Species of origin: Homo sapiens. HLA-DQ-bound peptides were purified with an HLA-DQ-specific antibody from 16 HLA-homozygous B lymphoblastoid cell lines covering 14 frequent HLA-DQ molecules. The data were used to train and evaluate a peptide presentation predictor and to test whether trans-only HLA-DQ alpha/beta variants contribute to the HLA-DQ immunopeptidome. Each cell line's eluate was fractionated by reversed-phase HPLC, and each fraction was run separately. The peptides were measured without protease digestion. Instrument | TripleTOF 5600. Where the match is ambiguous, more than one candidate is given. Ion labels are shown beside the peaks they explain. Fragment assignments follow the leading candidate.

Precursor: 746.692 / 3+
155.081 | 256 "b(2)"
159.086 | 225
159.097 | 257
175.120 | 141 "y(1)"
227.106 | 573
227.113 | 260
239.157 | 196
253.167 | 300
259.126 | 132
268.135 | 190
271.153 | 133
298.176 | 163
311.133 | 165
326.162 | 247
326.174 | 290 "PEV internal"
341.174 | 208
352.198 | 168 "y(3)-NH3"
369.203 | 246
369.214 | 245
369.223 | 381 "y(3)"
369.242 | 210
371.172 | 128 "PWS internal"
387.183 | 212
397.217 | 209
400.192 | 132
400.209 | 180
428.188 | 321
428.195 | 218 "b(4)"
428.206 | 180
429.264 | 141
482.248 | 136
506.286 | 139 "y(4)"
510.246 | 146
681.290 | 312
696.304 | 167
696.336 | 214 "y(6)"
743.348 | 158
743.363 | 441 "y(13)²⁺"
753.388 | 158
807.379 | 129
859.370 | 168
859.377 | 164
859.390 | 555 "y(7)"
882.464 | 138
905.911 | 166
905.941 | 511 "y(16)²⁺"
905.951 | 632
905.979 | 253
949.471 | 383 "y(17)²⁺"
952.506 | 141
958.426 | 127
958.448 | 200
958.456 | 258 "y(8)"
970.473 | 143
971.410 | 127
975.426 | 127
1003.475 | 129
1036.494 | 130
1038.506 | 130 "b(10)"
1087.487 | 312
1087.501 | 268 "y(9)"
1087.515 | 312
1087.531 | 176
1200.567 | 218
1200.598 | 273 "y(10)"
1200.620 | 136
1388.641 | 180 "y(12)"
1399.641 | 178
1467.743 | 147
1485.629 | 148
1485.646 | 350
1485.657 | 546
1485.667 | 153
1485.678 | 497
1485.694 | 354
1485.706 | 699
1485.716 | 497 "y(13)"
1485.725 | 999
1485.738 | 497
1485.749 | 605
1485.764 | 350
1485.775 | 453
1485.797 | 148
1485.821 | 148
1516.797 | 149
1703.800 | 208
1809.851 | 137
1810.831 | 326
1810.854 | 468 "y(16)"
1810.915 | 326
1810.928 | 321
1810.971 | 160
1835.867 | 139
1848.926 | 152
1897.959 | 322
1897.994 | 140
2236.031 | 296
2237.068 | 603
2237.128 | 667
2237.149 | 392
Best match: GPWSPEVPSTLEVYSCHPPR
Estimated probability: 0.99
Modifications: none
Backbone bonds with an ion: 13 of 19
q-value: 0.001
Species: Homo sapiens
Measured neutral mass: 2237.054 Da
Stretches of unproven order: G1-P2, P5-V7, S9-T10, S15-C16